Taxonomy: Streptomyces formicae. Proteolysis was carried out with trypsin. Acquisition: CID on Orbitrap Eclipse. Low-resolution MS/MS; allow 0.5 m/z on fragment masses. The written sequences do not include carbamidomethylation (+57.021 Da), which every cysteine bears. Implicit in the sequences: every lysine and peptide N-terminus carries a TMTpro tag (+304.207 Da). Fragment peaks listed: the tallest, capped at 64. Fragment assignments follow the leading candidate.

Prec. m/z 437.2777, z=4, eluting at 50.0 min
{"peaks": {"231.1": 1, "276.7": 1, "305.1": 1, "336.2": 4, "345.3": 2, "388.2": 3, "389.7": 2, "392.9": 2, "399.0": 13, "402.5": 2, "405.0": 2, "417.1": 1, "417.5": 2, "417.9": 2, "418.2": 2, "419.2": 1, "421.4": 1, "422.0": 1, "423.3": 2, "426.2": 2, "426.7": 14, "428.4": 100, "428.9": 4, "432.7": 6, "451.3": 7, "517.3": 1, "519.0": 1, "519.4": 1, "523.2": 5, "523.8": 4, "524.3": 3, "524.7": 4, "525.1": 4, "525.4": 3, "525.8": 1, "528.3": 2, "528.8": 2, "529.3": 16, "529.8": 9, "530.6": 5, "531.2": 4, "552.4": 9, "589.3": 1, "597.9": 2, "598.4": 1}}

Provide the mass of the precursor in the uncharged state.
Mass (neutral) 1745.082 Da, computed as (m/z − 1.00728) × 4.

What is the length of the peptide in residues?
The peptide is 10 residues long.

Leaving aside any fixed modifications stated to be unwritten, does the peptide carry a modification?
No, nothing to report.

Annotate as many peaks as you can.
451.3 -> y1 +K, 552.4 -> y2 +T, 529.3 -> b7++, 399.0 -> b8+++ +H

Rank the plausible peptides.
RVIVVADHTK
Probability correct: 95%

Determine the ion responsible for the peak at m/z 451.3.
The m/z 451.3 peak is y1, meaning the last residue (K), charge 1+.

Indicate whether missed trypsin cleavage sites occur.
1 missed: after R1.

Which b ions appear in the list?
b7 and b8.